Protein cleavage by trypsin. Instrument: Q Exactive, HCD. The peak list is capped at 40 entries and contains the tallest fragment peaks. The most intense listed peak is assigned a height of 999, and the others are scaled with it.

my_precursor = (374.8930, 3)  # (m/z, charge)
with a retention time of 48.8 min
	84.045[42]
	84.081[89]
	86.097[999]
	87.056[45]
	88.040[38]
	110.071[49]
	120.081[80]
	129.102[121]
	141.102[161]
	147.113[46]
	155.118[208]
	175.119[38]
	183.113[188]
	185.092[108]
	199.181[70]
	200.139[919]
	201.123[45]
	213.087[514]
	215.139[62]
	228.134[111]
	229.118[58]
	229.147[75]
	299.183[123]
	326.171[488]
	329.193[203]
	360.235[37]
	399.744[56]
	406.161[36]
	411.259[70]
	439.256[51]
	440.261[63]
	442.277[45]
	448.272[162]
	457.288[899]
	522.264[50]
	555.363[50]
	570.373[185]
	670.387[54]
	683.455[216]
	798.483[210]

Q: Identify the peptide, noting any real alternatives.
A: NIPDLLPGRK (prob. 99%)

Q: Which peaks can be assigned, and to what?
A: y1 (147.113), y3 (360.235), y4 (457.288), y4^2 (229.147), y5 (570.373), y6 (683.455), y7 (798.483), y7^2 (399.744), y8^2 (448.272), y8^3 (299.183), b2 (228.134), y1-H2O (129.102), y4-NH3 (440.261), a1 (87.056), a2 (200.139), internal-PD-CO (185.092), internal-DL-CO (201.123), internal-PD (213.087), internal-DL (229.118), internal-IPD (326.171), internal-IPDL (439.256), imm. K-NH3 (84.081), imm. L/I (86.097), imm. D (88.040)